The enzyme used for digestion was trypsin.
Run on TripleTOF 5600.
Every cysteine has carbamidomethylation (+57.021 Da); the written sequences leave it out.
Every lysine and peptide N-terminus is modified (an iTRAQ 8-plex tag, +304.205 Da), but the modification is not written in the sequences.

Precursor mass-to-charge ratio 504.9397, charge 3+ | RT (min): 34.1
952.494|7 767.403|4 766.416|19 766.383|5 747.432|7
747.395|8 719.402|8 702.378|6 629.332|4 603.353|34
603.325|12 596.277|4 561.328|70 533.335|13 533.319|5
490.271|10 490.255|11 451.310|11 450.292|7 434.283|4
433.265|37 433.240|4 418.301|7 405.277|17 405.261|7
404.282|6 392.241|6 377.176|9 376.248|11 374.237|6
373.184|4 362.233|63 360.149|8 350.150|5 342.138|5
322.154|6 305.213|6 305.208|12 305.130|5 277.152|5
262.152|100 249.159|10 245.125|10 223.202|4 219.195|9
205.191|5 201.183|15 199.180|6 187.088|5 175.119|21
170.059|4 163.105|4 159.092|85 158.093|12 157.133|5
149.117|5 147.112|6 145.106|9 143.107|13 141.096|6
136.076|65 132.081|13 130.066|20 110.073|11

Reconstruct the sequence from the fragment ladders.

Neutral mass 1511.797 Da (precursor m/z 504.9397, 3+).

y series, read from the C-terminus, beginning at water plus a proton (19.018):
y1 175.119: +156.101 = R
y2 262.152: +87.033 = S
y3 377.176: +115.024 = D
y4 490.255: +113.079 = L/I
y5 603.353: +113.098 = L/I
y6 766.416: +163.063 = Y
y7 952.494: +186.078 = W
Going from the last y ion to the whole peptide (MH+): 560.31 = perhaps Q + Q, after taking off the terminal +304.21

The b ions, taken from the N-terminus, build up from a proton (1.007):
b1 362.233: +361.226 = G with the terminal +304.21
b2 433.265: +71.032 = A
b3 561.328: +128.063 = Q
b4 747.395: +186.067 = W

The matched peptide is GAQWYLIDSR, calculated mass 1511.804 Da. Caveat: nothing in these steps tells L from I.

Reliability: 0.99
Fragment matches:
175.12 y1
262.15 y2
377.18 y3
490.26 y4
603.35 y5
766.42 y6
952.49 y7
362.23 b1
433.27 b2
561.33 b3
747.40 b4
158.09 y1-NH3
245.13 y2-NH3
360.15 y3-NH3
405.28 a2
533.34 a3
249.16 int(YL-CO)
277.15 int(YL)
322.15 int(WY-CO)
350.15 int(WY)
136.08 imm Y
159.09 imm W
305.21 whole tag